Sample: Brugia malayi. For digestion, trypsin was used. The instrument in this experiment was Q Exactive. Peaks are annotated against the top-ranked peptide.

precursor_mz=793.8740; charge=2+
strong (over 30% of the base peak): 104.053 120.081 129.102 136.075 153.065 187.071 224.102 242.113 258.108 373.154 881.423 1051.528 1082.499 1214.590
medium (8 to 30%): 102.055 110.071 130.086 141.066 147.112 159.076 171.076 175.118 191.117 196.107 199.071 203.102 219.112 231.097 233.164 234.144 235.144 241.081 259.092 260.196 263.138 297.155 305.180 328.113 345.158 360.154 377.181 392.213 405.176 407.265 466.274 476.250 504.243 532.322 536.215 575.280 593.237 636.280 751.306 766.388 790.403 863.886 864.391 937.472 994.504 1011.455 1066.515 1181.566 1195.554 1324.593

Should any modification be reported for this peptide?
None to report.

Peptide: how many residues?
12 residues long.

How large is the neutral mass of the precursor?
1585.733 Da, calculated as (m/z − 1.00728) × 2.

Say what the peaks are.
175.118 is y1 +R; 532.322 is y4 +PFL; 790.403 is y6 +EE; 937.472 is y7 +F; 1066.515 is y8 +E; 1195.554 is y9 +E; 1324.593 is y10 +E; 263.138 is b2 +VY; 235.144 is a2; 102.055 is immonium E; 120.081 is immonium F; 136.075 is immonium Y

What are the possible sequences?
VYEEEFEEPFLR
Confidence: 0.95
Probably mixed in: GEAFVAFIDDESASK, charge 2, m/z 793.37; its peaks: 147.112 is y1; 187.071 is b2; 234.144 is y2; 258.108 is b3; 305.180 is y3; 392.213 is y4; 405.176 is b4; 504.243 is b5; 575.280 is b6; 636.280 is y6; 751.306 is y7; 864.391 is y8; 1011.455 is y9; 1082.499 is y10; 1181.566 is y11